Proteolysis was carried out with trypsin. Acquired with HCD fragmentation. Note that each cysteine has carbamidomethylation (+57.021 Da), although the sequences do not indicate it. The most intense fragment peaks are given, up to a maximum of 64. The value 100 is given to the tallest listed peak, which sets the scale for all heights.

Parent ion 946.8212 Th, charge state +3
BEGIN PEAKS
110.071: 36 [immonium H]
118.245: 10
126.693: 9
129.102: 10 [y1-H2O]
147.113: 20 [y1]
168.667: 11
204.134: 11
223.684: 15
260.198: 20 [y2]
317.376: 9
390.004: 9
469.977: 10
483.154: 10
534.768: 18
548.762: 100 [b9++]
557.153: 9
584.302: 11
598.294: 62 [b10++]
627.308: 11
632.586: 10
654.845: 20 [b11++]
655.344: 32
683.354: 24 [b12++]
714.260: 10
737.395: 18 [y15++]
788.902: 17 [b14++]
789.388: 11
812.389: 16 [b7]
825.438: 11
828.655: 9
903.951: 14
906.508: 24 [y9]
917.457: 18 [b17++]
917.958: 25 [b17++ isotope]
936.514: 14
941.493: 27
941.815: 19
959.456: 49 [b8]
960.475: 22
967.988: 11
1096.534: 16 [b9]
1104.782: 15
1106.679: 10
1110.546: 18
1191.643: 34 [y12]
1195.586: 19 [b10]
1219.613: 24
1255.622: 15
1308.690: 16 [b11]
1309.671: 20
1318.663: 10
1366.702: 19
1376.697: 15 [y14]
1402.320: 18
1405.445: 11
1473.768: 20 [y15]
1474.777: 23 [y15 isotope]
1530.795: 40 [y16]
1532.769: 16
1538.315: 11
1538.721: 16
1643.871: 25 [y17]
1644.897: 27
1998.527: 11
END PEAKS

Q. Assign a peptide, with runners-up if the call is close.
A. [+42.0106]-DNERVVGFHVLGPNAGEVTQGFAAALK [99%]

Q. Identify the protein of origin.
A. Thioredoxin reductase 1, cytoplasmic (TXNRD1, Q16881), residues 581 to 607.